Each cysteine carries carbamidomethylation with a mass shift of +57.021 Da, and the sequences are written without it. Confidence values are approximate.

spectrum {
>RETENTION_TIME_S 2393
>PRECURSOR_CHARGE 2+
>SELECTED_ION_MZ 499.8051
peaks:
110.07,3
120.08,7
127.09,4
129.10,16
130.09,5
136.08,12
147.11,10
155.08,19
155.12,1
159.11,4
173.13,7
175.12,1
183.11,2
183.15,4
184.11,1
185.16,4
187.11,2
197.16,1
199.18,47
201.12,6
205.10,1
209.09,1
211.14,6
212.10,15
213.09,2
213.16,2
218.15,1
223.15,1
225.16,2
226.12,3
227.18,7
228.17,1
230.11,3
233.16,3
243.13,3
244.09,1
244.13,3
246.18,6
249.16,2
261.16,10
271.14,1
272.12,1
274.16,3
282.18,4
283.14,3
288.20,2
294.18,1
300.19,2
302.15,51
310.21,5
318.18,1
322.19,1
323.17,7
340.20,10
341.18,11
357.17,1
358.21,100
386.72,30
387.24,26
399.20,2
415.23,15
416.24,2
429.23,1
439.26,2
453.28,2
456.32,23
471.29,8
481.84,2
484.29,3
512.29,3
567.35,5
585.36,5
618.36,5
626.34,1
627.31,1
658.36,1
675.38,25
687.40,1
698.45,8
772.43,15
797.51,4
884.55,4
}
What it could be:
* LIPGFIPNK (99%)
Mods: none
Monoisotopic mass: 997.5961 Da
Precursor error: -0.4 ppm
Share of listed intensity explained: 69%
Precursor neutral mass: 997.596 Da
Residues the ladder does not order: none
Identified fragments: immonium F (120.08), int. PG-CO (127.09), y(1)-H2O (129.10), y(1)-NH3 (130.09), y(1) (147.11), int. PG (155.08), int. IP-CO (183.15), int. PN-CO (184.11), a(2) (199.18), int. GF (205.10), int. IP (211.14), int. PN (212.10), b(2) (227.18), y(2)-NH3 (244.13), y(2) (261.16), int. PGF (302.15), int. GFI (318.18), y(3)-H2O (340.20), y(3)-NH3 (341.18), y(3) (358.21), y(7)²⁺ (386.72), int. IPGF (415.23), y(4) (471.29), int. PGFIP (512.29), y(5) (618.36), y(6)-NH3 (658.36), y(6) (675.38), y(7) (772.43)

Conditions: Recorded for this sample: run type: standard. Ion dissociation was performed by HCD. The peptides are synthetic standards.